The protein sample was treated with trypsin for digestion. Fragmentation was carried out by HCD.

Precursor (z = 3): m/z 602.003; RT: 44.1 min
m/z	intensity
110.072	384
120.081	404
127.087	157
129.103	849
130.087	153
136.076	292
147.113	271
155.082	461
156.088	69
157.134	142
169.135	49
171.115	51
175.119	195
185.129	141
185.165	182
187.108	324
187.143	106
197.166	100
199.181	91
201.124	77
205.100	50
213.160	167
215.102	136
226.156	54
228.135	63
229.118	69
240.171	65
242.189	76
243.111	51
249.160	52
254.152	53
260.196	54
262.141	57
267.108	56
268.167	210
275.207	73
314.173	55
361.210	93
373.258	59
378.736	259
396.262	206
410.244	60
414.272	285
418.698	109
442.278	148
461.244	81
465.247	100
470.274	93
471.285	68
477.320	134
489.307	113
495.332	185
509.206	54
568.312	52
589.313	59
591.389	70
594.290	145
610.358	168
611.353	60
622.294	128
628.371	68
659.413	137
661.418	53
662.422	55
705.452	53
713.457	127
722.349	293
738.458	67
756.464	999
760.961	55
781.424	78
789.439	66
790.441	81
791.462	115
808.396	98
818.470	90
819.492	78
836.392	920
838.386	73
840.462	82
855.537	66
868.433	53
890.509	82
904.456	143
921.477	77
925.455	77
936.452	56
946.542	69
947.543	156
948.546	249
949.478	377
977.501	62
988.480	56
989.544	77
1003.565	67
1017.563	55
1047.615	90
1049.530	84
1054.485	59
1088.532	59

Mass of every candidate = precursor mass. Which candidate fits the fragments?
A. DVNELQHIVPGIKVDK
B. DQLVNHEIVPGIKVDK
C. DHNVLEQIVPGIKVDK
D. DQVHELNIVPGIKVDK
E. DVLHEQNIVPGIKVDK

Option E, DVLHEQNIVPGIKVDK. Matched b and y fragment ions: 12 for A, 11 for B, 11 for C, 12 for D and 15 for E.

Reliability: 99%
Peak annotations:
147.11	y1 +K
262.14	y2 +D
361.21	y3 +V
489.31	y4 +K
659.41	y6 +GI
756.46	y7 +P
378.74	y7(2+)
855.54	y8 +V
215.10	b2 +DV
465.25	b4 +LH
594.29	b5 +E
722.35	b6 +Q
836.39	b7 +N
418.70	b7(2+)
949.48	b8 +I
129.10	y1-H2O
130.09	y1-NH3
738.46	y7-H2O
187.11	a2
808.40	a7
921.48	a8
254.15	int(VPG)
268.17	int(PGI)
396.26	int(PGIK)
495.33	int(PGIKV)
610.36	int(PGIKVD)
110.07	H immonium